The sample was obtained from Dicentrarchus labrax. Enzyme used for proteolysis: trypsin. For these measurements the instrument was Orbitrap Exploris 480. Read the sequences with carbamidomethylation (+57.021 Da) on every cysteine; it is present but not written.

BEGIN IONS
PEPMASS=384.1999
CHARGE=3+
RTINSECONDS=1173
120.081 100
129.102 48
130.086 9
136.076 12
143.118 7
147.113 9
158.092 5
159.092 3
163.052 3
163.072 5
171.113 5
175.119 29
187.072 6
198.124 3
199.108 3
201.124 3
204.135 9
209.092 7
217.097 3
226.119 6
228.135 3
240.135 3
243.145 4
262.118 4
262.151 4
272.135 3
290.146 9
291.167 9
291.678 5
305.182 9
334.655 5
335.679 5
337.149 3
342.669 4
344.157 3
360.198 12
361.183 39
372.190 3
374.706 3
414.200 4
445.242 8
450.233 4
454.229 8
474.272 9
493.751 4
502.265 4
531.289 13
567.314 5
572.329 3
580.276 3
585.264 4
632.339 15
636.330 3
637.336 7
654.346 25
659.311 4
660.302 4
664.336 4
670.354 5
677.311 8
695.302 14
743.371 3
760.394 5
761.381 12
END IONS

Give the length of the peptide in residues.
Length: 10 residues.

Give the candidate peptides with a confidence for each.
{"FNKETGLAN[Deamidated]R": 0.99}

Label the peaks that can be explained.
120.08  imm F
143.12  internal GL-CO
158.09  y1-NH3
171.11  internal GL
175.12  y1
187.07  internal AN[Deamidated]
243.15  internal NK
262.12  b2
272.14  y2-H2O
290.15  y2
344.16  y3-NH3
361.18  y3
372.19  y7-H2O²⁺
445.24  y8²⁺
474.27  y4
493.75  y9-NH3²⁺
502.27  y9²⁺
531.29  y5
632.34  y6
659.31  b6-H2O
660.30  b6-NH3
743.37  y7-H2O
761.38  y7